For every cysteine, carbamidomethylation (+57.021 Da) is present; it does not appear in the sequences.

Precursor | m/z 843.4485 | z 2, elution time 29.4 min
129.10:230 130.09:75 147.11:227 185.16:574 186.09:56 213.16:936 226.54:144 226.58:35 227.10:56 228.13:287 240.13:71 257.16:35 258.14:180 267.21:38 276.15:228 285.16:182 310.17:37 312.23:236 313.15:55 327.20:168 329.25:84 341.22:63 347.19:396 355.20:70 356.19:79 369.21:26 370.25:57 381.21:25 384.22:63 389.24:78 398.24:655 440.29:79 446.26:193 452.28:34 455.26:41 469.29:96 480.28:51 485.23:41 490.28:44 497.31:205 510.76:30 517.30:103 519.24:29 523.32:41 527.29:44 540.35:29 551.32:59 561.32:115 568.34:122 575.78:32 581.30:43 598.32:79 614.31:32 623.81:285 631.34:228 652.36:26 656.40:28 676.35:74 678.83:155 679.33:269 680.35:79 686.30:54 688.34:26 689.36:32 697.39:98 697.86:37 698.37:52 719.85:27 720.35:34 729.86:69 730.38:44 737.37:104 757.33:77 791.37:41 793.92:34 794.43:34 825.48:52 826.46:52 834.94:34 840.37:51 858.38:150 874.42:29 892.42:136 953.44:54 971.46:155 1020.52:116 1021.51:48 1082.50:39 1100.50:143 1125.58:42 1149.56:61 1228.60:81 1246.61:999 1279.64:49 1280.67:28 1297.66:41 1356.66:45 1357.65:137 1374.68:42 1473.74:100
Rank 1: VIVQPEKTDDATIEK
ID confidence: 99%
Modified residues: none
Theoretical neutral mass: 1684.8883 Da
Cleavages seen: 14 of 14
Protein: Ribonuclease Y (rny, H9UDW2)
Ion assignments: y11 at 1246.61 | b2 at 213.16 | a2 at 185.16 | internal VQ at 228.13 | y11 2+ at 623.81 | y12-NH3 2+ at 679.33 | b3 at 312.23 | y1-H2O at 129.10 | y2 at 276.15 | y1 at 147.11 | y2-H2O at 258.14 | y12-H2O 2+ at 678.83 | y12-NH3 at 1357.65 | y8 at 892.42 | y9 at 1020.52 | y5 at 561.32 | y13 2+ at 737.37 | y13 at 1473.74 | y11-H2O at 1228.60 | b4 at 440.29 | y3 at 389.24 | y1-NH3 at 130.09 | y6 at 676.35 | internal PEK at 355.20 | internal IVQ at 341.22 | y10 at 1149.56 | internal PE at 227.10 | internal PEKTDD at 686.30 | b12-H2O at 1279.64 | y12-H2O at 1356.66 | y4 at 490.28 | y12 at 1374.68 | b10 at 1125.58 | y7 at 791.37 | b12 at 1297.66 | y14 2+ at 793.92 | prec-NH3 2+ at 834.94 | y9 2+ at 510.76 | y8-H2O at 874.42

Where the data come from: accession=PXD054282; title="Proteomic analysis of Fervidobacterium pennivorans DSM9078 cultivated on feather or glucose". The analysed material came from Fervidobacterium pennivorans DSM 9078. Experimental condition: strain: DSM 9078; genome: CP003260. Digestion was done with trypsin. Instrument of acquisition: Orbitrap Exploris 480.